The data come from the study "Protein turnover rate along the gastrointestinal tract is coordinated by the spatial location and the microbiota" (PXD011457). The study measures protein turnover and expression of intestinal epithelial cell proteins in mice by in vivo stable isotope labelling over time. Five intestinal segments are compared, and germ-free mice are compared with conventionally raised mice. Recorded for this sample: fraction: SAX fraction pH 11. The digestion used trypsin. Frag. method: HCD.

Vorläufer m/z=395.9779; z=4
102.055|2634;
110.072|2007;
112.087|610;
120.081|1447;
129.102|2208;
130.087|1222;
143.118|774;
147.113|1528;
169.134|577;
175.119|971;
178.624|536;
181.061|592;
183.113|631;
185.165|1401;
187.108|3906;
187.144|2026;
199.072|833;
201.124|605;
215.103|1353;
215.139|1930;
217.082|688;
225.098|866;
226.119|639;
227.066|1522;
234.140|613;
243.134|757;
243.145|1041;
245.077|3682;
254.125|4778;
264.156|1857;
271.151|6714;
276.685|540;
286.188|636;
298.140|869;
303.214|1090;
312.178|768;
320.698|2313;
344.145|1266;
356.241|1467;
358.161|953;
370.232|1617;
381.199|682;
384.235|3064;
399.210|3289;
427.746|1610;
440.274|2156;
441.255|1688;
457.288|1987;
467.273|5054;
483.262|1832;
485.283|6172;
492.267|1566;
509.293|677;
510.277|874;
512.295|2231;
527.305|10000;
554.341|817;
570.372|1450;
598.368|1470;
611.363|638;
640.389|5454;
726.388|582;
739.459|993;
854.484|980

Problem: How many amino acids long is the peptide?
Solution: 13 residues in total.

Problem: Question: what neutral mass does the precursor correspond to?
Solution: 1579.882 Da = 4 × (m/z − 1.00728).

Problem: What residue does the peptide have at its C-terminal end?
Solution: K, lysine.

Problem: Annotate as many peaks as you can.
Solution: 147.113 is y1+; 303.214 is y2+; 440.274 is y3+; 527.305 is y4+; 264.156 is y4++; 640.389 is y5+; 320.698 is y5++; 739.459 is y6+; 370.232 is y6++; 854.484 is y7+; 427.746 is y7++; 492.267 is y8++; 271.151 is b2+; 384.235 is b3+; 485.283 is b4+; 243.145 is b4++; 598.368 is b5+; 129.102 is y1-H2O+; 130.087 is y1-NH3+; 286.188 is y2-NH3+; 509.293 is y4-H2O+; 510.277 is y4-NH3+; 483.262 is y8-H2O++; 254.125 is b2-NH3+; 467.273 is b4-H2O+; 234.140 is b4-H2O++; 356.241 is a3+; 457.288 is a4+; 570.372 is a5+; 183.113 is IS-H2O internal; 187.108 is DV-CO internal; 187.144 is IT-CO internal; 201.124 is IS internal; 215.103 is DV internal; 215.139 is IT internal; 217.082 is ED-CO internal; 225.098 is SH internal; 227.066 is ED-H2O internal; 243.134 is LE internal; 245.077 is ED internal; 344.145 is EDV internal; 358.161 is LED internal; 381.199 is SHR internal; 102.055 is imm. E; 110.072 is imm. H; 112.087 is imm. R-NH3

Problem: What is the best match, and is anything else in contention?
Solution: NRITLEDVISHRK
Reliability: firm, 99%
Not ruled out: none

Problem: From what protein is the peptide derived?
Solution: Ras GTPase-activating-like protein IQGAP2 (Iqgap2, Q3UQ44), residues 838 to 850.

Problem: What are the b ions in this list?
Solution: b2, b3, b4 and b5.

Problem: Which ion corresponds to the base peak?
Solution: Identity of m/z 527.305: y4+ - the last 4 residues (SHRK), charge 1+.